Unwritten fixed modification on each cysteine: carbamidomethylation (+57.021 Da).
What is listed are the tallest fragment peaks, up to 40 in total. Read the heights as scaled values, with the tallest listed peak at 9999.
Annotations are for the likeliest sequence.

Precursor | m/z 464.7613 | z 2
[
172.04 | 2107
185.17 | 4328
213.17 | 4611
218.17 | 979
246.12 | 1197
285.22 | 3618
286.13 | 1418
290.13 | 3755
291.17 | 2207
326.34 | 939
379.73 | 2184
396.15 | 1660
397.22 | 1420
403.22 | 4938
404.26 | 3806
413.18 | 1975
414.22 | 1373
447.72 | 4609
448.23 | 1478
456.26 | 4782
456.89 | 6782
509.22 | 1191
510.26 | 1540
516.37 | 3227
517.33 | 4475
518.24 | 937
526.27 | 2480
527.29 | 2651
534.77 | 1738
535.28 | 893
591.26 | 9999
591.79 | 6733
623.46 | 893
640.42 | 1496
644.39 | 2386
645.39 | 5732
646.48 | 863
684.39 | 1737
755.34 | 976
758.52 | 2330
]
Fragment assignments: y(2) at 290.13 | y(3) at 403.22 | y(4) at 516.37 | y(5) at 644.39 | b(2) at 172.04 | b(3) at 285.22 | b(4) at 413.18 | b(5) at 526.27 | b(4)-NH3 at 396.15 | b(5)-NH3 at 509.22
Sequence: GNLQIIDR [99%]
Elemental formula: C39H69N13O13
Precursor error: -6.2 ppm
Share of listed intensity explained: 24%
Bond coverage: 5 of 7
Protein's organism: Prymnesium parvum
Observed mass: 927.508 Da

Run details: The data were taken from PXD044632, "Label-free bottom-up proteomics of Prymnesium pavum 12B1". This one is from Prymnesium parvum. Sample conditions: strain: 12B1; material: lyophilized cell pellet; extract: tryptic peptides (urea/SDS lysate). Digestion of the proteins employed trypsin. Measured on Orbitrap Fusion (CID). MS2 resolution: low (0.5 m/z tolerance).